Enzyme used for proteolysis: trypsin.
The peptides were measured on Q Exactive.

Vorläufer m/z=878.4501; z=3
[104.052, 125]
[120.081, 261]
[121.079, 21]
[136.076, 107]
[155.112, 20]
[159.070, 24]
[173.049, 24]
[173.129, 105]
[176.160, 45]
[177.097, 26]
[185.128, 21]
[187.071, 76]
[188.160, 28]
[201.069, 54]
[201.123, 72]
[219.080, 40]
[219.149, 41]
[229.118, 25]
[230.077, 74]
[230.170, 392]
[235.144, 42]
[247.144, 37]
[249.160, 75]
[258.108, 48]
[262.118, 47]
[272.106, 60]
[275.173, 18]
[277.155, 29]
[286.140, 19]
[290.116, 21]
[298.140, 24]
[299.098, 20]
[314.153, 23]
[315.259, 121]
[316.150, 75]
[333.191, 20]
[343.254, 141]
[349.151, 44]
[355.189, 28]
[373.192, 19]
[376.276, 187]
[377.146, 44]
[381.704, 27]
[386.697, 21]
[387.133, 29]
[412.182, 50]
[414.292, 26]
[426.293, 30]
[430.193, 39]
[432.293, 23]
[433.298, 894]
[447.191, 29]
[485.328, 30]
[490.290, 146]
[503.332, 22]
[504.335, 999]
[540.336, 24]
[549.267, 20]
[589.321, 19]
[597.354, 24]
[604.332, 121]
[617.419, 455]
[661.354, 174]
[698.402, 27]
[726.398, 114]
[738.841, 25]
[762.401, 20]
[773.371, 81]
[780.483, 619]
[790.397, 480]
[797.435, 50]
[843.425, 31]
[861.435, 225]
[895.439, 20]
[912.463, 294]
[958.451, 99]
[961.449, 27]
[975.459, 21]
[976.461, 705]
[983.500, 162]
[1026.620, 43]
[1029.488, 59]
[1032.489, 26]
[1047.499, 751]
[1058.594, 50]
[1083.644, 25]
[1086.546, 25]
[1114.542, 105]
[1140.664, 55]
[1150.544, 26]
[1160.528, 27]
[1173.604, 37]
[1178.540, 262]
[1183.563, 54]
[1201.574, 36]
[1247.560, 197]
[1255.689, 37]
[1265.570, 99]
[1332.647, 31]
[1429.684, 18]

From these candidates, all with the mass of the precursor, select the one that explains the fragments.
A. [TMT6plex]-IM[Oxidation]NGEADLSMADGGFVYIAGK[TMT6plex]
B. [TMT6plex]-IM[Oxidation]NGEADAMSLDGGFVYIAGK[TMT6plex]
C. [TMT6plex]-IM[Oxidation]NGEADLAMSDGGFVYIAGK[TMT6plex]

Best fit: B
Matches (b and y ions) = 16 for A, 19 for B and 16 for C.

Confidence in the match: confident
Identified fragments: 104.052 is imm. M; 120.081 is imm. F; 136.076 is imm. Y; 173.129 is internal SL-CO; 185.128 is internal IA; 187.071 is internal GE; 201.069 is internal MS-H2O; 201.123 is internal SL; 219.080 is internal MS; 219.149 is internal FV-CO; 229.118 is internal LD; 230.077 is internal DGG; 230.170 is intact tag; 247.144 is internal FV; 249.160 is internal YI-CO; 258.108 is internal GEA; 262.118 is internal GGF; 272.106 is internal AMS-H2O; 277.155 is internal YI; 286.140 is internal LDG; 290.116 is internal AMS; 298.140 is internal SLD-H2O; 315.259 is a1; 316.150 is internal SLD; 343.254 is b1; 376.276 is y1; 377.146 is internal DGGF; 426.293 is b2-CH4SO; 433.298 is y2; 447.191 is internal MSLD; 490.290 is b2; 504.335 is y3; 540.336 is b3-CH4SO; 597.354 is b4-CH4SO; 604.332 is b3; 617.419 is y4; 661.354 is b4; 726.398 is b5-CH4SO; 762.401 is a5; 773.371 is b5-NH3; 780.483 is y5; 790.397 is b5; 797.435 is b6-CH4SO; 843.425 is b6-H2O; 861.435 is b6; 912.463 is b7-CH4SO; 958.451 is b7-H2O; 976.461 is b7; 983.500 is b8-CH4SO; 1026.620 is y7; 1029.488 is b8-H2O; 1047.499 is b8; 1083.644 is y8; 1114.542 is b9-CH4SO; 1140.664 is y9; 1150.544 is a9; 1160.528 is b9-H2O; 1178.540 is b9; 1201.574 is b10-CH4SO; 1247.560 is b10-H2O; 1255.689 is y10; 1265.570 is b10; 1429.684 is b12-CH4SO